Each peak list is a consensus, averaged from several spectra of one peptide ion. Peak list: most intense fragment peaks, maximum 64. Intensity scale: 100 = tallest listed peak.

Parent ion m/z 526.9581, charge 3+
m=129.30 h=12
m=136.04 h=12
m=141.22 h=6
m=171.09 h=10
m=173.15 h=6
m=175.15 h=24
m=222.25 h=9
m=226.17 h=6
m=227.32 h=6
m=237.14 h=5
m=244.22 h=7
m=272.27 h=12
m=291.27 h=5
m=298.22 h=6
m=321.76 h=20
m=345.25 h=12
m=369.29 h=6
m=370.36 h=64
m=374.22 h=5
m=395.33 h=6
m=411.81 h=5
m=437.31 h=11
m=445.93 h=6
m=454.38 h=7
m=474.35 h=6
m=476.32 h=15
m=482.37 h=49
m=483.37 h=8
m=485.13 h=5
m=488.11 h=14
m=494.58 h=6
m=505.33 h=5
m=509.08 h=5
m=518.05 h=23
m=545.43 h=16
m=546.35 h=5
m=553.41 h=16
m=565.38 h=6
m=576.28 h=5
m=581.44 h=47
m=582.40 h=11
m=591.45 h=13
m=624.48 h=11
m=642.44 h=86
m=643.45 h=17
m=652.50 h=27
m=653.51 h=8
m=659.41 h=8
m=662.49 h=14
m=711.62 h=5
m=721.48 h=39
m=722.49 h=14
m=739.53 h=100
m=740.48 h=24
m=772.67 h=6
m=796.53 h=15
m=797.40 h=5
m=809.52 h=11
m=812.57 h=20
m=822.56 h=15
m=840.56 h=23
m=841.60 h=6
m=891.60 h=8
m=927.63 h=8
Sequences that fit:
  RDPLVASTPPAEVAR	99%
Elemental formula: C68H115N21O22
Monoisotopic mass: 1577.8526 Da
Matched intensity: 69%
Fragment matches: y7 or b7 at 739.53, y6 at 642.44, y7 2+ or b7 2+ at 370.36, b4 at 482.37, b5 at 581.44, b7-H2O or y7-H2O at 721.48, b6 at 652.50, y1 at 175.15, y8 or b8 at 840.56, b10 2+ at 518.05, y6 2+ at 321.76, y6 M+1 at 643.45, y5 at 545.43, b11 2+ or a5 at 553.41, b8-H2O or y8-H2O at 822.56, b2 at 272.27, y3 at 345.25, a1 at 129.30, b5 M+1 at 582.40, y6-H2O or a6 at 624.48, y9 at 927.63, b6 M+1 at 653.51, b4 M+1 at 483.37, a2 at 244.22, a4 at 454.38, y4 at 474.35, b3 at 369.29, b5 2+ at 291.27, y5 M+1 at 546.35

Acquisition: Biological source: Zea mays. Fragmentation used: HCD. The fragment scans are low resolution (about ±0.5 m/z).